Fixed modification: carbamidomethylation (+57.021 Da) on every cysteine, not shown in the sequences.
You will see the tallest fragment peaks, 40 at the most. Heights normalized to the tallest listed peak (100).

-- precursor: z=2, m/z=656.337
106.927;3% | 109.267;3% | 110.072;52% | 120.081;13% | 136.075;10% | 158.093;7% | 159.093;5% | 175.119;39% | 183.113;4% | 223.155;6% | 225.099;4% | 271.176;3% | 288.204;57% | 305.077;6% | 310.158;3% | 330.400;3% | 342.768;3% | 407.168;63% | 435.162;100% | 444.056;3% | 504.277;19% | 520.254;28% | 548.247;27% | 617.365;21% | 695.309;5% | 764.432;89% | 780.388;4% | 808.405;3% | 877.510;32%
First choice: (pyro)-QADHIFISEIR (prob. 99%)
Chemical formula: C59H90N16O18
Calculated monoisotopic mass: 1310.6619 Da
Taxon: Sordaria macrospora
Observed mass: 1310.659 Da
Residues whose order the peaks leave open: Q1-H4, S8-E9
Peak annotations:
106.927;3% "?" | 109.267;3% "?" | 110.072;52% "H immonium" | 120.081;13% "F immonium" | 136.075;10% "?" | 158.093;7% "y1-NH3" | 159.093;5% "?" | 175.119;39% "y1" | 183.113;4% "?" | 223.155;6% "?" | 225.099;4% "?" | 271.176;3% "y2-NH3" | 288.204;57% "y2" | 305.077;6% "?" | 310.158;3% "?" | 330.400;3% "?" | 342.768;3% "?" | 407.168;63% "a4" | 435.162;100% "b4" | 444.056;3% "?" | 504.277;19% "y4" | 520.254;28% "a5" | 548.247;27% "b5" | 617.365;21% "y5" | 695.309;5% "b6" | 764.432;89% "y6" | 780.388;4% "?" | 808.405;3% "b7" | 877.510;32% "y7"

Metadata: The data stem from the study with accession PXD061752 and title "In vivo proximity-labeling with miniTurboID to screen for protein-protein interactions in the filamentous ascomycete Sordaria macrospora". The sample under study is from Sordaria macrospora. The sample: material: mycelium, biotin affinity-enriched proteins; medium: Biomalt maize medium. Digestion: trypsin. Acquisition instrument: Q Exactive HF. These are deconvoluted peaks, so an ion of higher charge, the precursor included, can appear at its 1+ m/z.